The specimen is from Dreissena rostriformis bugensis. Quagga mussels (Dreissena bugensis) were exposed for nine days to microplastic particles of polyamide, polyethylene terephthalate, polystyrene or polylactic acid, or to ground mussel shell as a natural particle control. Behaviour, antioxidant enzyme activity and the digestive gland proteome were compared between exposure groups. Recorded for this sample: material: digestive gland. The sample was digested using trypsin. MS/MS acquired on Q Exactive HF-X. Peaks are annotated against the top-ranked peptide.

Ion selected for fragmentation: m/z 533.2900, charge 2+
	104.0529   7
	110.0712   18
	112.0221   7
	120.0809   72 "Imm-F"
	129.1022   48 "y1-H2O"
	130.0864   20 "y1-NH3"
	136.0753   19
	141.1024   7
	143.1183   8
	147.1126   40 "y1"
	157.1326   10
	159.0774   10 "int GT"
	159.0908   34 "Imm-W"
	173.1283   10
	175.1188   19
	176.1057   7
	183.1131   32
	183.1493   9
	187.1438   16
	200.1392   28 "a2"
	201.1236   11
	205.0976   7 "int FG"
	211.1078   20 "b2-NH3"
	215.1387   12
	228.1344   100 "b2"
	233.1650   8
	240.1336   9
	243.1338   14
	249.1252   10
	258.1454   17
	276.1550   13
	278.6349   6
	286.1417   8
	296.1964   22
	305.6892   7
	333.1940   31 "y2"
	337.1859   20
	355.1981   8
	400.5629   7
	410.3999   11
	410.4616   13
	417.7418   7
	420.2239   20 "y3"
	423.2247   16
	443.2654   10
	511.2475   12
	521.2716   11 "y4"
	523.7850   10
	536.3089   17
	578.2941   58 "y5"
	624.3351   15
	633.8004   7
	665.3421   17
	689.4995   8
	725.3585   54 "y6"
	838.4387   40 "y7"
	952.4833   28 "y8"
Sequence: INLFGTSWK
Assignment confidence: 0.99
Alternative assignments: nothing close
Formula: C51H76N12O13 | Calculated mass: 1064.5655 Da | Explained intensity: 56% | Backbone bonds with an ion: 8 of 8 | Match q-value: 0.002 | Observed mass: 1064.565 Da | Cleavage: one end was not made by the enzyme | Order not fixed by the main ion series: none